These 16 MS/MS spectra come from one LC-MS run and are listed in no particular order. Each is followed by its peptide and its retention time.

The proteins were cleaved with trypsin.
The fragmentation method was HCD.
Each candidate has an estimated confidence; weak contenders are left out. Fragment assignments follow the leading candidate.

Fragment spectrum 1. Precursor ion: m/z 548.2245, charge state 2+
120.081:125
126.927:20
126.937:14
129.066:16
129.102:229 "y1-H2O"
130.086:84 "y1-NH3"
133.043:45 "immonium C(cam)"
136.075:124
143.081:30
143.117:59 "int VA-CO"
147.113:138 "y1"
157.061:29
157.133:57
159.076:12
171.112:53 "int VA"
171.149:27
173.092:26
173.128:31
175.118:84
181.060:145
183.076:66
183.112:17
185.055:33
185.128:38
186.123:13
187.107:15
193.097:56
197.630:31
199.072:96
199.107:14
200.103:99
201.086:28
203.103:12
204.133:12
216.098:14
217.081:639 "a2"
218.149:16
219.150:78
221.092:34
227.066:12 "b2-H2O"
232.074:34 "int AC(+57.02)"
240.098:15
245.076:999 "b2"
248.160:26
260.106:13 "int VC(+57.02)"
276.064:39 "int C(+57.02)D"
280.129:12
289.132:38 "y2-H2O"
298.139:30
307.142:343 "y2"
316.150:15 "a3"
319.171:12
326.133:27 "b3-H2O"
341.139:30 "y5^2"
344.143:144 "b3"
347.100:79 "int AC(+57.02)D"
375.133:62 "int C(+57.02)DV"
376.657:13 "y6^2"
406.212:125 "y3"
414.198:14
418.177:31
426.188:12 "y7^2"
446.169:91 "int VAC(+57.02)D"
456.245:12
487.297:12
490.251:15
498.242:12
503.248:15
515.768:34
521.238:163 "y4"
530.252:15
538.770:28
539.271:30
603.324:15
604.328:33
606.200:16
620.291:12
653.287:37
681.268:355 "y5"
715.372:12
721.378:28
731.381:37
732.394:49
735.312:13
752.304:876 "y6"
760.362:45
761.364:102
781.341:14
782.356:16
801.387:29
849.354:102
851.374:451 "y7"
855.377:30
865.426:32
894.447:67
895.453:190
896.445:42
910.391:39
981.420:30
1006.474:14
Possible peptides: {"DEVAC(+57.02)DVC(+57.02)K": "confident"}
Elution time: 11.7 minutes

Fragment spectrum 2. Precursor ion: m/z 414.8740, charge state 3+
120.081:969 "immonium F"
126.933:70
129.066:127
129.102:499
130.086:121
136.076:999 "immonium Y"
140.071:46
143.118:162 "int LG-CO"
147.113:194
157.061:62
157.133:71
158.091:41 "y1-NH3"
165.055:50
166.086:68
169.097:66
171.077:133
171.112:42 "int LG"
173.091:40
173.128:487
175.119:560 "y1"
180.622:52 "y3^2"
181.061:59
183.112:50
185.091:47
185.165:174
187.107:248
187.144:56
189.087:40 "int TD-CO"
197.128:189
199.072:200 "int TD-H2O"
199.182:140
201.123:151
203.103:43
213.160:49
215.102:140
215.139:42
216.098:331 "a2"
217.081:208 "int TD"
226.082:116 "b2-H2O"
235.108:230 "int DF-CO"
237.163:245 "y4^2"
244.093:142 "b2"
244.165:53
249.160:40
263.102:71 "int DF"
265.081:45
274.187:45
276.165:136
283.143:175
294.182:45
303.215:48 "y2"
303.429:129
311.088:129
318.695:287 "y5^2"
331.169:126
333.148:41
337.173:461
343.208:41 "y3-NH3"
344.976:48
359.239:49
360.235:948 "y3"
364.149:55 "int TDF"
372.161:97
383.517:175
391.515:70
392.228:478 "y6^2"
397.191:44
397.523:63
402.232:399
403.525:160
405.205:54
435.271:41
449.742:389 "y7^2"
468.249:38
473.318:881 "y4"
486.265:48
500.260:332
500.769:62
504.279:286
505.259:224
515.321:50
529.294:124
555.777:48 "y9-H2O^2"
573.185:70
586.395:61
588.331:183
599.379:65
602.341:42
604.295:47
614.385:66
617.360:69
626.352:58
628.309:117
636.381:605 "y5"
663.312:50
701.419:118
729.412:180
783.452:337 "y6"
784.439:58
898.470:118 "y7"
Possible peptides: {"NETDFYLGKR": "confident"}
Elution time: 19.7 minutes

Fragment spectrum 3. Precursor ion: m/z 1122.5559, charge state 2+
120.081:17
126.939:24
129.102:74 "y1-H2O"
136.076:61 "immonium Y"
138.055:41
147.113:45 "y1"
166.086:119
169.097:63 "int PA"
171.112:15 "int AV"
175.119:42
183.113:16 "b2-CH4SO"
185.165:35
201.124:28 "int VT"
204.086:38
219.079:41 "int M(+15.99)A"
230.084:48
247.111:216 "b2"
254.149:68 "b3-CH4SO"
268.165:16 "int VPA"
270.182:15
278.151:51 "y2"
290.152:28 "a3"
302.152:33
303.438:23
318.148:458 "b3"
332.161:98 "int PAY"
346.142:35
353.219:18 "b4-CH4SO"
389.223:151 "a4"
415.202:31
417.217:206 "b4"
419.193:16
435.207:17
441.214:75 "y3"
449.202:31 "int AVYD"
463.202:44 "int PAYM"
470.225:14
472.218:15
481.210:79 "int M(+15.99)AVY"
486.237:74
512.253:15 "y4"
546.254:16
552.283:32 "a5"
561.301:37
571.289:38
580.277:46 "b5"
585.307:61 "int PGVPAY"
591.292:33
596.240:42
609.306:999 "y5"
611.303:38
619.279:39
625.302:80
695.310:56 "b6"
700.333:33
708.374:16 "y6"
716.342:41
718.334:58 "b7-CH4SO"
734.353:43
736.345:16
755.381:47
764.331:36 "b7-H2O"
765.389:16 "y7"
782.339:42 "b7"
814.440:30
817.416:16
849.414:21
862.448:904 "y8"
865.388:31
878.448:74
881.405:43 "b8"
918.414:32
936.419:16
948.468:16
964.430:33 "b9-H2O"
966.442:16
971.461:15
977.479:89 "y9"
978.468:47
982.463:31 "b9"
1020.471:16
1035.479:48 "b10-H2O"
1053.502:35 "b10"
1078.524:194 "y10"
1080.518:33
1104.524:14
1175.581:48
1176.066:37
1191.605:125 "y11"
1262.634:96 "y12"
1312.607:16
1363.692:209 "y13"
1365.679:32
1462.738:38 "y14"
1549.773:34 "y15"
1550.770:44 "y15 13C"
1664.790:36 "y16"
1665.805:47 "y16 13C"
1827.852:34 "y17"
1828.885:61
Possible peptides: {"VM(+15.99)AVYDSVTAITDPGVPAYMK": "confident"}
Elution time: 61.4 minutes

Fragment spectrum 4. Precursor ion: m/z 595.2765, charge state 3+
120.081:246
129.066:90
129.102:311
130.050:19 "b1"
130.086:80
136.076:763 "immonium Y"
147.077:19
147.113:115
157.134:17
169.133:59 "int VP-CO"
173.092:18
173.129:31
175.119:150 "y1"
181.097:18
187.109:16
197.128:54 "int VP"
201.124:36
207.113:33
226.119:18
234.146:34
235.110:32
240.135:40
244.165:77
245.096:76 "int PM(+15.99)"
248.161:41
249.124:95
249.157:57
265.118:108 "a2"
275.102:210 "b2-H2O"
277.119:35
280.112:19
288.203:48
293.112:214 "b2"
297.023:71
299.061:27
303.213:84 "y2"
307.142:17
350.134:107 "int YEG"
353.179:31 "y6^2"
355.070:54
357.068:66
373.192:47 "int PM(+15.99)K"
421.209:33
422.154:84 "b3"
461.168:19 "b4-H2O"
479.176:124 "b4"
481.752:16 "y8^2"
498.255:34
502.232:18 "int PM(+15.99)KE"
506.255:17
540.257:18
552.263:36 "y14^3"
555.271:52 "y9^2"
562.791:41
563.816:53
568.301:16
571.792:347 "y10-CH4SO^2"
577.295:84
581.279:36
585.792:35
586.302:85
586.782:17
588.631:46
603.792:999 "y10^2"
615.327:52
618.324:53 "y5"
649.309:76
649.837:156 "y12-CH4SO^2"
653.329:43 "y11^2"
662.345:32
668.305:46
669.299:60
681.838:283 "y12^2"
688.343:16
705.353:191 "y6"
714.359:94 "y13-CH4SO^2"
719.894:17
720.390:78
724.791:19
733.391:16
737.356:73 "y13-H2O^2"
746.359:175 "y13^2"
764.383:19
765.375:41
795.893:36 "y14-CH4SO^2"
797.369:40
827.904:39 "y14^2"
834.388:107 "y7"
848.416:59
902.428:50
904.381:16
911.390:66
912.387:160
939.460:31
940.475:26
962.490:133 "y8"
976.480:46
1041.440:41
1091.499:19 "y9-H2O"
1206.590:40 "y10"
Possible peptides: {"(+42.01)-SYEGVPM(+15.99)KESGEEKR": "confident"}
Elution time: 10.5 minutes

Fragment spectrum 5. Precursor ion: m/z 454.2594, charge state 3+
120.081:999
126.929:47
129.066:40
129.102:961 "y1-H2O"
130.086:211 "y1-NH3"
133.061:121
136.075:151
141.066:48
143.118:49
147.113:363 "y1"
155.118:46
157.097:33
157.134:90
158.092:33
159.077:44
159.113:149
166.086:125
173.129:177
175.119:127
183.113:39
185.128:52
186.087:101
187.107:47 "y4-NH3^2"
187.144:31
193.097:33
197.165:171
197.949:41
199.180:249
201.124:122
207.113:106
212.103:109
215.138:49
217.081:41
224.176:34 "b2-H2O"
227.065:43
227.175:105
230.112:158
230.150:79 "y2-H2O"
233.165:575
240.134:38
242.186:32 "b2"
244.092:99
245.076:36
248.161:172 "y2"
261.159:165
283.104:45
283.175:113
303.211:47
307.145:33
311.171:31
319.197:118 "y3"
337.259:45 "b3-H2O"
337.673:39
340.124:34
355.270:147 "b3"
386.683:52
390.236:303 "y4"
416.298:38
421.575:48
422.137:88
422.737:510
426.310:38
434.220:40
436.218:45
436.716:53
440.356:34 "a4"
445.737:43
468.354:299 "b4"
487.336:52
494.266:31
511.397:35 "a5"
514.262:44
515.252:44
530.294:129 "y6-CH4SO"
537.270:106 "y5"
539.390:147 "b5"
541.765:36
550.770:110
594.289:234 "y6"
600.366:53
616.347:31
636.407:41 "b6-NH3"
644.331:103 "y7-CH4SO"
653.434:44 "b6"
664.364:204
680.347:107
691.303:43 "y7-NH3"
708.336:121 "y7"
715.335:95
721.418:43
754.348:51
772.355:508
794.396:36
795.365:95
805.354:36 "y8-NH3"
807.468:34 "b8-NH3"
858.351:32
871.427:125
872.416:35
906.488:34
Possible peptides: {"KLLIANNGM(+15.99)AATK": "confident"}
Elution time: 13.0 minutes

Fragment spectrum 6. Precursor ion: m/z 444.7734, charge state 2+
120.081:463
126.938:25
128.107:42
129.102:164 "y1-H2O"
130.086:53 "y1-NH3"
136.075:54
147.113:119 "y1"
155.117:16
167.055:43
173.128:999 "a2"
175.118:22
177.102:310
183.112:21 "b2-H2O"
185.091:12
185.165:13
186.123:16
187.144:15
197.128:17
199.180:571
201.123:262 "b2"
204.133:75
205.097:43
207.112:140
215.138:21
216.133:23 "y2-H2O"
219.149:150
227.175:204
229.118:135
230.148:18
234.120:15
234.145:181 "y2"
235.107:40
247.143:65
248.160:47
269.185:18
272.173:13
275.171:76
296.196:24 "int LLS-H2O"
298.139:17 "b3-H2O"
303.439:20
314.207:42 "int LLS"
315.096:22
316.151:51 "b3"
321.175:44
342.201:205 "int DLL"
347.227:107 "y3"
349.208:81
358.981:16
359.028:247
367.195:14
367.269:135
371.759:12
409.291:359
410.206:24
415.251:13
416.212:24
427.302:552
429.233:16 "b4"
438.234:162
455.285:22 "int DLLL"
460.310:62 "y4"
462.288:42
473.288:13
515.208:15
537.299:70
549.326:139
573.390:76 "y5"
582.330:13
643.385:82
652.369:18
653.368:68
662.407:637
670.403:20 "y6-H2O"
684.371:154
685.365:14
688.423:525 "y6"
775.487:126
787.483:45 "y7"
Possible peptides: {"TVDLLLSK": "confident"}
Elution time: 34.7 minutes

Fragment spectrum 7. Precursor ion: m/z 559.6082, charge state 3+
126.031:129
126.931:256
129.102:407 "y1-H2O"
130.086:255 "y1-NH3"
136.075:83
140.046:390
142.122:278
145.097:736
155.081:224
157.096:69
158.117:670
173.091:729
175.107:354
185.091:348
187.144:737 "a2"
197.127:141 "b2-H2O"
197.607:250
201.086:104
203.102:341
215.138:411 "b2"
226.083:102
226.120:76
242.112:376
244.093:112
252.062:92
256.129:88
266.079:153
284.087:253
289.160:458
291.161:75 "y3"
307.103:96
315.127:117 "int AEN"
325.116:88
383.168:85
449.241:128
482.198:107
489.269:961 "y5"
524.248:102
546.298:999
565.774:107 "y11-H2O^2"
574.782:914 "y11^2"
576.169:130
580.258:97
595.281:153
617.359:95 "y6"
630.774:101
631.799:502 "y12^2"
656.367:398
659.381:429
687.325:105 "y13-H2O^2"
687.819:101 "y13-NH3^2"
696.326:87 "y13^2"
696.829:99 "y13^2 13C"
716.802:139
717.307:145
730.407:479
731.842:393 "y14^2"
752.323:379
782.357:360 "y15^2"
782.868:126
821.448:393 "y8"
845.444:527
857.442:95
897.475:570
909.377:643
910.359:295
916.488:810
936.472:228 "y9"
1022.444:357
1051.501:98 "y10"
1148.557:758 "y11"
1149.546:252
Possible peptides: {"ITAENPDDGFKPTSGK": "confident"}
Elution time: 16.8 minutes

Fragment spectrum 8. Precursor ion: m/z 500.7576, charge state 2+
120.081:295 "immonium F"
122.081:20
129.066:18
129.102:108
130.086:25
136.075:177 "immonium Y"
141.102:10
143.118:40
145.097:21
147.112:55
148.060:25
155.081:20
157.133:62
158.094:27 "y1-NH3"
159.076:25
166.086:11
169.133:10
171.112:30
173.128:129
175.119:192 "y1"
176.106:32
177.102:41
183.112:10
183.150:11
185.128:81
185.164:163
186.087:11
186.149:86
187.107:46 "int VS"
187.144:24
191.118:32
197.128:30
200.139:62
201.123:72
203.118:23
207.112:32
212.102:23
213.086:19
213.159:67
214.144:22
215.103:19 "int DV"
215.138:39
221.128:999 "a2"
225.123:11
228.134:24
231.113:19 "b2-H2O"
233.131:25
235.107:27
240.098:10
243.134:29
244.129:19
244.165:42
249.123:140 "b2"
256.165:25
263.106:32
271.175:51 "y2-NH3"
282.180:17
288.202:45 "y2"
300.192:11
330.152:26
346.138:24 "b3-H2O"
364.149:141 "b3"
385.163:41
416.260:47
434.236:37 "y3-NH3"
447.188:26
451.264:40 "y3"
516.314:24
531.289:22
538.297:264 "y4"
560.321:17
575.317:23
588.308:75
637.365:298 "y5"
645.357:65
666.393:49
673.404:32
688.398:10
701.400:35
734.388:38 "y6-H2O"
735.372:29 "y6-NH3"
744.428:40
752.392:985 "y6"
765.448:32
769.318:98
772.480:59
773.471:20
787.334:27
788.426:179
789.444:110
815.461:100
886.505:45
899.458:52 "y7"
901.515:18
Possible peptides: {"TFDVSYIR": "confident"}
Elution time: 34.4 minutes

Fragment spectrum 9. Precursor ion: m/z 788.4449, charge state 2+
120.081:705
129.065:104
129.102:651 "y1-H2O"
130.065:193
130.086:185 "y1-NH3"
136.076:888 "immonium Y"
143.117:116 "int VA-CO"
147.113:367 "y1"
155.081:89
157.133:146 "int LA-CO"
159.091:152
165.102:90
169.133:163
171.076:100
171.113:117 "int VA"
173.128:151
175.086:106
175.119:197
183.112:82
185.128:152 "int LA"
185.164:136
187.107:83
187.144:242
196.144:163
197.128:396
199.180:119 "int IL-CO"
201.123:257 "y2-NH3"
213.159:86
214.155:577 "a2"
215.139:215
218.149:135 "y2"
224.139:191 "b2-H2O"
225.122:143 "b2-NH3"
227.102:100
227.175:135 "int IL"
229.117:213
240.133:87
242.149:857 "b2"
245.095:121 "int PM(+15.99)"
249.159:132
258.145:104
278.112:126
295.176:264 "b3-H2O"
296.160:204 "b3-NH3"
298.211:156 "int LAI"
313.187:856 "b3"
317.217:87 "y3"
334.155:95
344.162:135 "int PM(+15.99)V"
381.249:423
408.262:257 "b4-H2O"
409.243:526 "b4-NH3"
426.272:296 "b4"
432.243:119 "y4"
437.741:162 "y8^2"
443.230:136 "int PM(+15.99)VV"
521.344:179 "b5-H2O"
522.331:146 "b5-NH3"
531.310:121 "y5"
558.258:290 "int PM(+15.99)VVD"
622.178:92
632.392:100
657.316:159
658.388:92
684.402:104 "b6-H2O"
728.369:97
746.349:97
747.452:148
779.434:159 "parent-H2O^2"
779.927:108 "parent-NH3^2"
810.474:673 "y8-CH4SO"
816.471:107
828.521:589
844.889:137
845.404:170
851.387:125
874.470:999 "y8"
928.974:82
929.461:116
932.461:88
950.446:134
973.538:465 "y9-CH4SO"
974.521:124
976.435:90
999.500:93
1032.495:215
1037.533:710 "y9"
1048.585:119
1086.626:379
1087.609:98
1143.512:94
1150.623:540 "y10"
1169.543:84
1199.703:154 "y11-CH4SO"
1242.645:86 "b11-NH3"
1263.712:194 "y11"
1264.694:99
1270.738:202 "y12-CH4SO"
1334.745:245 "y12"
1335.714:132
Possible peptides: {"QLAILYPM(+15.99)VVDVAK": "confident"}
Elution time: 63.0 minutes

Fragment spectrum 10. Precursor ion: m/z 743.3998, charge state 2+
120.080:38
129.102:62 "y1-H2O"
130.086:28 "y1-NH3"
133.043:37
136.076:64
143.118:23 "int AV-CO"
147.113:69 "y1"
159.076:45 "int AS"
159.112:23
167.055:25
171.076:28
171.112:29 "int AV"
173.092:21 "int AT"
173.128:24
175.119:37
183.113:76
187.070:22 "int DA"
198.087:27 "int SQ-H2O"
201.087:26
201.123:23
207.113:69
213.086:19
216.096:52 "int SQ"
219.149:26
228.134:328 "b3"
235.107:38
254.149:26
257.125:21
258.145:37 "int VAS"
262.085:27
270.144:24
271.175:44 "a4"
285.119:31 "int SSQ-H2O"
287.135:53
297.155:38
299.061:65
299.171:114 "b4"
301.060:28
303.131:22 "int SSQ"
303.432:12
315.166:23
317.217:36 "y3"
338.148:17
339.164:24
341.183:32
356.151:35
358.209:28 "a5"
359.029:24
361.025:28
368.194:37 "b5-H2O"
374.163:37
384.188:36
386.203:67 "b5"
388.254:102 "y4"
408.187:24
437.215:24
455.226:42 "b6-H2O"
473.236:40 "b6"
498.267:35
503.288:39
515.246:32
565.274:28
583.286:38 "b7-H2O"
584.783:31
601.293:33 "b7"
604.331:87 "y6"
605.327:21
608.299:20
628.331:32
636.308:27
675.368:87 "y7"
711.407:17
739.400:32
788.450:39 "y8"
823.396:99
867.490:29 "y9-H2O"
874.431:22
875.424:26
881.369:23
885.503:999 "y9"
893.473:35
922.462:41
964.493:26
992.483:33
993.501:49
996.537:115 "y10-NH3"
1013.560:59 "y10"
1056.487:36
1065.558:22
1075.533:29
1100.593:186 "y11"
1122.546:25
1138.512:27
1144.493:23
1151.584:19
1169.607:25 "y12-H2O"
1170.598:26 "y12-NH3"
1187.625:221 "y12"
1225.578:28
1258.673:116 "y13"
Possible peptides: {"GAVASSQPLATDAGLK": "confident"}
Elution time: 27.2 minutes

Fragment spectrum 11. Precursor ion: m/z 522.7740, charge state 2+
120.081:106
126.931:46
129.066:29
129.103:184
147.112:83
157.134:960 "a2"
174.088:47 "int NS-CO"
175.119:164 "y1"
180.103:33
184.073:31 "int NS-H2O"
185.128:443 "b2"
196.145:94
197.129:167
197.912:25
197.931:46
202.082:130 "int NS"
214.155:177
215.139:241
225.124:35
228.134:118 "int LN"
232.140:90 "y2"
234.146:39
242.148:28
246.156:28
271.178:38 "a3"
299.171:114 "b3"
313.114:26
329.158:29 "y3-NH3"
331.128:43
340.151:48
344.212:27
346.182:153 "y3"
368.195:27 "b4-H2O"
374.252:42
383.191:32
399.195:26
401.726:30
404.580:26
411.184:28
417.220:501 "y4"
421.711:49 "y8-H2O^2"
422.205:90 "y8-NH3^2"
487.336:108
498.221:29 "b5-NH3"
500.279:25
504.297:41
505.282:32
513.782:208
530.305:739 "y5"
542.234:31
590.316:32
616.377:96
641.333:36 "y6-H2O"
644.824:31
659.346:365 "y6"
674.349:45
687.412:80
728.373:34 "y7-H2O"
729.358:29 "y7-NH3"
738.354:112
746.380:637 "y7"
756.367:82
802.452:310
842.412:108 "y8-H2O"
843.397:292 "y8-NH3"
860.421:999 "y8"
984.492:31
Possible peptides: {"ALNSELANGR": "confident"}
Elution time: 13.2 minutes

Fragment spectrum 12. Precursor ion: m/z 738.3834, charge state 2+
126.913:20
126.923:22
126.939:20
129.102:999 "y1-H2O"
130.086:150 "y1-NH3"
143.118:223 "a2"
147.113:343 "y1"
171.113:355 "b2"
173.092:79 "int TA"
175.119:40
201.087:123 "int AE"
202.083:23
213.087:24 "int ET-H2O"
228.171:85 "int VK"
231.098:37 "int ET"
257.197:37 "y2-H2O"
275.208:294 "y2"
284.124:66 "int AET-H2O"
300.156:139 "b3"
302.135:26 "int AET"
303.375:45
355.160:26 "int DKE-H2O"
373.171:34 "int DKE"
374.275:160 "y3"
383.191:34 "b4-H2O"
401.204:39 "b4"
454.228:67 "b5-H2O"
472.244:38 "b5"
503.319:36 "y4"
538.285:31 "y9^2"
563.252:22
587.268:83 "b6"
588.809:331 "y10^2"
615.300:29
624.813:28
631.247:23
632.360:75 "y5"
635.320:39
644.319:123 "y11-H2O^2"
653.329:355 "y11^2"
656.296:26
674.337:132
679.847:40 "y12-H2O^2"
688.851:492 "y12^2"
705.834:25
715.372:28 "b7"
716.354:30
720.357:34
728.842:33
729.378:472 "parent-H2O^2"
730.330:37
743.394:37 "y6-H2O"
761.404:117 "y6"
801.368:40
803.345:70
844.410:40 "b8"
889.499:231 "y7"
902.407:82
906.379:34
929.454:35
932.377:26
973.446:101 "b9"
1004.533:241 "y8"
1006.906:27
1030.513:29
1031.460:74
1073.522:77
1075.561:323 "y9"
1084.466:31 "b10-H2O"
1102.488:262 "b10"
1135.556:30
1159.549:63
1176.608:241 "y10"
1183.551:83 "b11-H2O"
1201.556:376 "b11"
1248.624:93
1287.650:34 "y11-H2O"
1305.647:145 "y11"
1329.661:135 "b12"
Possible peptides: {"VAETADKEEEVKK": "confident"}
Elution time: 1.3 minutes

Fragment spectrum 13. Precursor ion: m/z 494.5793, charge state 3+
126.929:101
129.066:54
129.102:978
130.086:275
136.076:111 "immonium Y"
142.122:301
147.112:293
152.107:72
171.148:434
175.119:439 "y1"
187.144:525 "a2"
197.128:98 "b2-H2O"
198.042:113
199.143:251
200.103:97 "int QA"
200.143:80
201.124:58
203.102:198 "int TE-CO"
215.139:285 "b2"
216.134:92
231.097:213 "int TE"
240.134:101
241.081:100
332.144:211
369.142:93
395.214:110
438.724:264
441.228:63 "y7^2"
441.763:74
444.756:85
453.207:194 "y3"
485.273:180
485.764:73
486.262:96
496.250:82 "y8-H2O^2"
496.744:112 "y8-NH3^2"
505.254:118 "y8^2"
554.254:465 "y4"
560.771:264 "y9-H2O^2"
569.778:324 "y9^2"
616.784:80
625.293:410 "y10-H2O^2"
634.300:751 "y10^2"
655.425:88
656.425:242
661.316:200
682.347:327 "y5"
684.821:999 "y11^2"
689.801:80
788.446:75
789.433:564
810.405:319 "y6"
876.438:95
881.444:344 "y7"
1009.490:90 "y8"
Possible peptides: {"LTEEQAQKTYDR": "confident"}
Elution time: 6.6 minutes

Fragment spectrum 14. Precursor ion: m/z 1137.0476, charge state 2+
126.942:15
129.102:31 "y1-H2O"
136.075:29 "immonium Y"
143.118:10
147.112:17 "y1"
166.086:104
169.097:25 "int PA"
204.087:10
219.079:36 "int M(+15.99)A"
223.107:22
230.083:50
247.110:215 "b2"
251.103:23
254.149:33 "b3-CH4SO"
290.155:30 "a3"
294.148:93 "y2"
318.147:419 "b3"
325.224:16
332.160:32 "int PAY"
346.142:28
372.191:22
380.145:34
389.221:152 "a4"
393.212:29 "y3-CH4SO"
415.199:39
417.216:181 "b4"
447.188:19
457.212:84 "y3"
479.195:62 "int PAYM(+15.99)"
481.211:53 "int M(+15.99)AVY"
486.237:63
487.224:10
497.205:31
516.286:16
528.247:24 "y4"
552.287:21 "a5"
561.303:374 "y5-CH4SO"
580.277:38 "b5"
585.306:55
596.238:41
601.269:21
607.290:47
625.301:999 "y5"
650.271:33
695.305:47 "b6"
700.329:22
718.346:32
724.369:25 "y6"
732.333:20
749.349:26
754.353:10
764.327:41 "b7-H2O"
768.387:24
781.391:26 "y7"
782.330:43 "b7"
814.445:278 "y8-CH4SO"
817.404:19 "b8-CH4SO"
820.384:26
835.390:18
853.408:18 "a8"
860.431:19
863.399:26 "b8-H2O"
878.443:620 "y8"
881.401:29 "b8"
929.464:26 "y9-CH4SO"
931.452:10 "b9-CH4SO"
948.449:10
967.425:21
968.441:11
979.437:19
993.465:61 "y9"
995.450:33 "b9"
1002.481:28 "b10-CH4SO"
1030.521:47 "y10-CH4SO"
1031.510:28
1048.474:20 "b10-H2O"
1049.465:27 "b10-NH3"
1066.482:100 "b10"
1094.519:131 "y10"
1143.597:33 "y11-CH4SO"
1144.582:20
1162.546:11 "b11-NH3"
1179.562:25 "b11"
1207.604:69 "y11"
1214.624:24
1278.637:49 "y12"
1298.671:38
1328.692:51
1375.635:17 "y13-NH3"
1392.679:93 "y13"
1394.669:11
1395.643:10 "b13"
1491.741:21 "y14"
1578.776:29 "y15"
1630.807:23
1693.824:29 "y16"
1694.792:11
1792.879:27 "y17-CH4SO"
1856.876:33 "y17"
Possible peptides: {"VM(+15.99)AVYDSVNAITDPGVPAYM(+15.99)K": "confident"}
Elution time: 50.8 minutes

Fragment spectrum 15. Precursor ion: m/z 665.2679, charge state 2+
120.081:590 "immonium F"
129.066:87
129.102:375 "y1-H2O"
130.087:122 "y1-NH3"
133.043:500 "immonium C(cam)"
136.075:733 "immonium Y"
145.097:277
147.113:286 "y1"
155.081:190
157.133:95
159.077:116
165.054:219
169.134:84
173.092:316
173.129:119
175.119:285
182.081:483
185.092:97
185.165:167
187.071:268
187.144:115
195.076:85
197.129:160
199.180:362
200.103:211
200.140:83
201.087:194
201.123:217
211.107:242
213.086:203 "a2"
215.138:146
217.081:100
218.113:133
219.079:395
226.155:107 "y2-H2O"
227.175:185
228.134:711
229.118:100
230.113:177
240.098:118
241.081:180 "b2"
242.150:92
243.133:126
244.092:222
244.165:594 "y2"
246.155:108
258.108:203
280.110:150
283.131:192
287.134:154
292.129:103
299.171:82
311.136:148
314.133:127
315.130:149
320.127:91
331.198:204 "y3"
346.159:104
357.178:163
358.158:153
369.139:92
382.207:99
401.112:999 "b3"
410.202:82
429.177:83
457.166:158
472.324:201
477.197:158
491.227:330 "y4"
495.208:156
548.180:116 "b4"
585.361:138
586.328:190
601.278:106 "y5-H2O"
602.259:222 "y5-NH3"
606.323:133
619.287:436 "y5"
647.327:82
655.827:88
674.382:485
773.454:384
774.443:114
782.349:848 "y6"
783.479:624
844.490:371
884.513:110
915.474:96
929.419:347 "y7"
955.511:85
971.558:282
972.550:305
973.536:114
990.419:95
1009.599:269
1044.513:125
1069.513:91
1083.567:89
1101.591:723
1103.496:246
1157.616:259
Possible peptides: {"(-17.03)-QEC(+57.02)FYQC(+57.02)SPK": "confident"}
Elution time: 32.6 minutes

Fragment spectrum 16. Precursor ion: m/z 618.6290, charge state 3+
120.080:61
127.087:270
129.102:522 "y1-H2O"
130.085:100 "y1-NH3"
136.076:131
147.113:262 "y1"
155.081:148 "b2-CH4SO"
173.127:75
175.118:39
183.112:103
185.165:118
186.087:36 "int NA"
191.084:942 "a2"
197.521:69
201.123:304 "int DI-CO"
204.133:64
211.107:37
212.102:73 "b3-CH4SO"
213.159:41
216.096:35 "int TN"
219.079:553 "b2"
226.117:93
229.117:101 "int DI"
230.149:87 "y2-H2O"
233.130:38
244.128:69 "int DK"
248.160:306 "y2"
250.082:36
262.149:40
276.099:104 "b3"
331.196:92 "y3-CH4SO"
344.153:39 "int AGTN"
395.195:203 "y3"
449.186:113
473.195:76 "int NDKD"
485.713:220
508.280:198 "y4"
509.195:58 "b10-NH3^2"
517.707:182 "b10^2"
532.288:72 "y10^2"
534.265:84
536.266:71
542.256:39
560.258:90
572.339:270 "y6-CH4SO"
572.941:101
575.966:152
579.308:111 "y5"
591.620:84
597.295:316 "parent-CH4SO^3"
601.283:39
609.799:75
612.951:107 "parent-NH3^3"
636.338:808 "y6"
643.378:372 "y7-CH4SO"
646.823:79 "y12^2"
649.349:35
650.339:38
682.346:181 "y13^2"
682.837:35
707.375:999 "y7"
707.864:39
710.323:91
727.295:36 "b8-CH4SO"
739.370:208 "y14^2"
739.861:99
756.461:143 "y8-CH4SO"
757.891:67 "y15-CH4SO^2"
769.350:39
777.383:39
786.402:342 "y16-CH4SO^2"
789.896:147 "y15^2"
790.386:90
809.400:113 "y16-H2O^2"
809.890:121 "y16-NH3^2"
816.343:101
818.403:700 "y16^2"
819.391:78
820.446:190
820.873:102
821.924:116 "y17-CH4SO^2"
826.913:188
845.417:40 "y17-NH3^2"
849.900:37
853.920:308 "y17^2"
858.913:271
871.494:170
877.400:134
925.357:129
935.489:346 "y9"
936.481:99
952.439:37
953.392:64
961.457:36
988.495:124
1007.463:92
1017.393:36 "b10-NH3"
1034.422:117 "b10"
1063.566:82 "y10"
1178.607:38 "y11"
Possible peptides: {"M(+15.99)AGTNANDKDIAGALM(+15.99)TK": "confident"}
Elution time: 18.9 minutes